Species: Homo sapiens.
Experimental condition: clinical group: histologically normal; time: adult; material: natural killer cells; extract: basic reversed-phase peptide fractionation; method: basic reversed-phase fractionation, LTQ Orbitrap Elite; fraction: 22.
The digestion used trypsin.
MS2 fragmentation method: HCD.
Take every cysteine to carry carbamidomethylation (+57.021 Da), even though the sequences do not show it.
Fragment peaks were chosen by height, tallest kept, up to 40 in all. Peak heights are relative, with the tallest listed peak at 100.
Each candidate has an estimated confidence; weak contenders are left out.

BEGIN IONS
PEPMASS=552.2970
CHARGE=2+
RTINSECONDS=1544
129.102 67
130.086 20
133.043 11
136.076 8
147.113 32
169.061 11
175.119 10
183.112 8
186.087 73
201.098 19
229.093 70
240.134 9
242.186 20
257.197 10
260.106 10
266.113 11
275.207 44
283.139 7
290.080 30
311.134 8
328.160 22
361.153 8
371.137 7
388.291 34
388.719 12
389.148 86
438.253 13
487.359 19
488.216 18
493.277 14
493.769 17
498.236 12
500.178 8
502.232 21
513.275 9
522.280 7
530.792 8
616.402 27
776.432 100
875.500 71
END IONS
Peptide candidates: {"[+43.0058]-GQVCEVLKK": "confident"}
Calculated mass: 1102.5805 Da; Error: -0.9 ppm; Intensity explained: 81%; Cleavages seen: 7 of 8; Precursor neutral mass: 1102.579 Da; Order taken from the database: G1-Q2
Marked peaks: 129.102 -> y_1-H2O, 130.086 -> y_1-NH3, 133.043 -> C(cam) immonium, 147.113 -> y_1, 201.098 -> a_2, 229.093 -> b_2, 242.186 -> int(LK), 257.197 -> y_2-H2O, 260.106 -> int(VC), 275.207 -> y_2, 290.080 -> int(CE), 311.134 -> b_3-NH3, 328.160 -> b_3, 371.137 -> int(VCE-H2O), 388.291 -> y_3, 388.719 -> y_6²⁺, 389.148 -> int(VCE), 438.253 -> y_7²⁺, 487.359 -> y_4, 488.216 -> int(VCEV), 493.277 -> y_8-H2O²⁺, 493.769 -> y_8-NH3²⁺, 502.232 -> int(CEVL), 616.402 -> y_5, 776.432 -> y_6, 875.500 -> y_7